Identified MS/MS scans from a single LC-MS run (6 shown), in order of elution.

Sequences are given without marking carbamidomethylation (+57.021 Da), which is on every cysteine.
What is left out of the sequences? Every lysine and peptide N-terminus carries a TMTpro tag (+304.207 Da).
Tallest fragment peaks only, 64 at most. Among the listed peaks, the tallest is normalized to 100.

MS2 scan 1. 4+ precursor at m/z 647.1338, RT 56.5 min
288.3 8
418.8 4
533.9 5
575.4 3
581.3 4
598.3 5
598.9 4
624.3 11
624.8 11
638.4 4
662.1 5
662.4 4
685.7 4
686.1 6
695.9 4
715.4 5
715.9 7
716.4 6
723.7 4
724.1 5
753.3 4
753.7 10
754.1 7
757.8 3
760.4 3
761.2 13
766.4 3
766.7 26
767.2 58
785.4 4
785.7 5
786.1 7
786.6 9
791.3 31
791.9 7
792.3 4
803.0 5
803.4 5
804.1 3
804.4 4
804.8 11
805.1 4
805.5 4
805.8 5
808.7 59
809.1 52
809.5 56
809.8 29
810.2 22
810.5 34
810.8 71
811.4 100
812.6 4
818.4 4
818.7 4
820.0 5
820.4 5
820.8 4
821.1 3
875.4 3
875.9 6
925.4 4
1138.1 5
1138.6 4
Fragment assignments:
288.3 → y2
715.4 → y6
695.9 → y9++
760.4 → y10++
875.4 → y12++
624.8 → b8+++
767.2 → b12+++
804.8 → b13+++
808.7 → a2
ID: KVTEENKELANELR
How sure: 99%
Mods: only the fixed ones

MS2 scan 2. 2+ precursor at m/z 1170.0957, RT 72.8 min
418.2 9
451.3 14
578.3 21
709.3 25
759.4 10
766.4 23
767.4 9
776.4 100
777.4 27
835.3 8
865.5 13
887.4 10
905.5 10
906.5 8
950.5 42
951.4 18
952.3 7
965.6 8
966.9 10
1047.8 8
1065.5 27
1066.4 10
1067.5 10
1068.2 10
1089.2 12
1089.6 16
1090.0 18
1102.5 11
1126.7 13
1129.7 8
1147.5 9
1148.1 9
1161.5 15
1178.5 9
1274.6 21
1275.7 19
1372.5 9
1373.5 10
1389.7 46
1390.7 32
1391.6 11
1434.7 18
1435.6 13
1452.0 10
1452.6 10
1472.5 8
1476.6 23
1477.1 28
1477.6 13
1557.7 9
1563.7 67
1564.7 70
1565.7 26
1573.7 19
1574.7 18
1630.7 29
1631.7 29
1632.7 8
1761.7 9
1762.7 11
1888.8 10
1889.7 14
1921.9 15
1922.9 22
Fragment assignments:
451.3 → y1
776.4 → y4
905.5 → y5
1065.5 → y6
1178.5 → y7
1389.7 → y9
1476.6 → y10
1573.7 → y11
1630.7 → y12
1761.7 → y13
1921.9 → y14
418.2 → b1
578.3 → b2
709.3 → b3
766.4 → b4
950.5 → b6
1274.6 → b9
1434.7 → b10
1563.7 → b11
1888.8 → b14
759.4 → y4-NH3
887.4 → y5-H2O
835.3 → a5
767.4 → b4 M+1
777.4 → y4 M+1
906.5 → y5 M+1
951.4 → b6 M+1
1066.4 → y6 M+1
1390.7 → y9 M+1
1435.6 → b10 M+1
1564.7 → b11 M+1
1574.7 → y11 M+1
1631.7 → y12 M+1
1762.7 → y13 M+1
1889.7 → b14 M+1
1922.9 → y14 M+1
ID: LCMGPSPNLCEPNNK
How sure: 99%
Mods: only the fixed ones

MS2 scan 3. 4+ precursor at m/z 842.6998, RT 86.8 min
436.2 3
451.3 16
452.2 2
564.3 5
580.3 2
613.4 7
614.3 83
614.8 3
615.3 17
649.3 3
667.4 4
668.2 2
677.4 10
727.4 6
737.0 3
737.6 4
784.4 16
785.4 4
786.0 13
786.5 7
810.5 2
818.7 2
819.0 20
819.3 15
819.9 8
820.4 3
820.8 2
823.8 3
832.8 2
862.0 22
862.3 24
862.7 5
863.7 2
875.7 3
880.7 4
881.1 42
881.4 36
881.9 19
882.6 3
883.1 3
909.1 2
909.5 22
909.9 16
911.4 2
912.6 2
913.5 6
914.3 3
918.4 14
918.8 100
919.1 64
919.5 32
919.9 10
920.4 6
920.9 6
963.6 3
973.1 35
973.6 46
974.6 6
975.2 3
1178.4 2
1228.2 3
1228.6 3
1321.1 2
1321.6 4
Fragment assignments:
564.3 → y4
677.4 → y5
1228.6 → y10
1228.2 → y18++
819.3 → y18+++
862.3 → y19+++
580.3 → b2
727.4 → b3
784.4 → b4
913.5 → b5
973.6 → b11++
881.1 → y20+++ or y15++
785.4 → b4 M+1
914.3 → b5 M+1
ID: CDFGEFKNLIIPPSYLTSINQM(ox)R
How sure: 90%
Mods: oxidation on M22
Protein: Diacylglycerol kinase (DGKE, G7NHQ2)

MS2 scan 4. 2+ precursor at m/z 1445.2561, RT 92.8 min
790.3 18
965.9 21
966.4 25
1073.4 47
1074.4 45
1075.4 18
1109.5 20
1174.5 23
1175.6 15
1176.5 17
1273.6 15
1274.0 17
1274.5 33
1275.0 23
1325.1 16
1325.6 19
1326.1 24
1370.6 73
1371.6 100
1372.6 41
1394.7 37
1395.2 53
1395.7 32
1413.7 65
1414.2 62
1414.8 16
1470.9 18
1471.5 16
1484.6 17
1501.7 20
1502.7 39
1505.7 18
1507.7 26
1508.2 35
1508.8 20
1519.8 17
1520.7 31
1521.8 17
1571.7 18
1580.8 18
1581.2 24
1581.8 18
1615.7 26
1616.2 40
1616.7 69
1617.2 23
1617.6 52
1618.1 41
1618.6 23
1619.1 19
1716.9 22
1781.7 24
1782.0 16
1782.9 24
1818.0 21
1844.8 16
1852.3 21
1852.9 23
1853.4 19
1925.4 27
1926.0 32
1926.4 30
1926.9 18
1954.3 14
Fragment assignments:
790.3 → y7
1073.4 → y10
1174.5 → y11
1273.6 → y12
1370.6 → y13
1109.5 → b7
1519.8 → b11
1616.7 → b12
1501.7 → b11-H2O
1502.7 → b11-NH3
1175.6 → y11 M+1
ID: DIVM(ox)TQTPLSLPVTPGEPASISCR
How sure: 90%
Mods: oxidation on M4

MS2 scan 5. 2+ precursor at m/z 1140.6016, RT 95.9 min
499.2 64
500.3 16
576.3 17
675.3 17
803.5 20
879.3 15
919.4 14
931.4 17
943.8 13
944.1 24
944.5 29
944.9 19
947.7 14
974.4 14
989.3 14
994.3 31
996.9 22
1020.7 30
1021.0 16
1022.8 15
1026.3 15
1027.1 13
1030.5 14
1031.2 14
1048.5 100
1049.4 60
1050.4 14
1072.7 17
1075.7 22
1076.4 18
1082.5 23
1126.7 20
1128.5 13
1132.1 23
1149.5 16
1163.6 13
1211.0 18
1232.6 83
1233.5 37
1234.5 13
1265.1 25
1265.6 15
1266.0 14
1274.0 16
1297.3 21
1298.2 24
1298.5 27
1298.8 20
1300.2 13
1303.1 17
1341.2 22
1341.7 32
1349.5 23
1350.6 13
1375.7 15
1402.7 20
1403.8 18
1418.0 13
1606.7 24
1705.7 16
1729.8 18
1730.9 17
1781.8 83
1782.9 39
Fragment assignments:
499.2 → y4
1048.5 → y9
1163.6 → y10
1349.5 → y11
576.3 → b3
931.4 → b6
1232.6 → b8
1402.7 → b10
1781.8 → b13
675.3 → b4 or y11++
803.5 → b5 or y13++
500.3 → y4 M+1
1049.4 → y9 M+1
1233.5 → b8 M+1
1350.6 → y11 M+1
1403.8 → b10 M+1
1782.9 → b13 M+1
ID: GLTVQQWDGLYTDLPNR
How sure: 99%
Mods: only the fixed ones

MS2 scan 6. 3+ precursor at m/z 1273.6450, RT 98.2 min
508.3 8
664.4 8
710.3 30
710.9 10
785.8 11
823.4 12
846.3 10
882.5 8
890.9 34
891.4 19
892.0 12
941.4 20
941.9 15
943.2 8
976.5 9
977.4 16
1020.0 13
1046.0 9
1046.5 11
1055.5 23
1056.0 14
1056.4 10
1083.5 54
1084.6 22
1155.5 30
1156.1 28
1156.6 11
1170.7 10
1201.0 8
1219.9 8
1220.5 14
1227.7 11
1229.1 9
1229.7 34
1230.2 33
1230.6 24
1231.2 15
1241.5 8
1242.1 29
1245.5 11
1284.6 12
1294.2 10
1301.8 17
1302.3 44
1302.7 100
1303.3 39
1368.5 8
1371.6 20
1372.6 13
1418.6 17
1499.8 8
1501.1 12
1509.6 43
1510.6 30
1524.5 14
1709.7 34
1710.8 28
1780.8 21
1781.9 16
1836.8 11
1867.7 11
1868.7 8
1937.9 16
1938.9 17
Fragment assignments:
508.3 → y2
710.3 → y4
823.4 → y5
1083.5 → y7
1170.7 → y8
1227.7 → y9
1284.6 → y10
1371.6 → y11
1499.8 → y12
785.8 → y13++
1780.8 → y15
890.9 → y15++
941.4 → y16++
1055.5 → y18++
1155.5 → y20++
1509.6 → b11
1709.7 → b13
1937.9 → b15
1020.0 → b16++
1368.5 → b24++
1046.5 → y18-H2O++
1084.6 → y7 M+1
1372.6 → y11 M+1
1510.6 → b11 M+1
1710.8 → b13 M+1
1781.9 → y15 M+1
1938.9 → b15 M+1
ID: TCSLSGEQQDVSIDLTPLAQSGGSPYISDGK
How sure: 90%
Mods: only the fixed ones

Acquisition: Derived from Macaca mulatta. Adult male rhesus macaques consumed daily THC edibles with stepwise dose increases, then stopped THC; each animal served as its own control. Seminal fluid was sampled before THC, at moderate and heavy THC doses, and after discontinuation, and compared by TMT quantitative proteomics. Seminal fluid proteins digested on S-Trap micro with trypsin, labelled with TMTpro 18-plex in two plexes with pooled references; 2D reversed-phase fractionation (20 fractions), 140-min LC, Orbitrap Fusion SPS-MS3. Conditions of this sample: run type: fraction series; material: seminal fluid; mixed conditions: pre-THC, moderate THC, heavy THC and post-discontinuation samples plus pooled reference. The proteins underwent trypsin digestion. Recorded on Orbitrap Fusion. Fragments were measured at unit resolution, so match them within 0.5 m/z.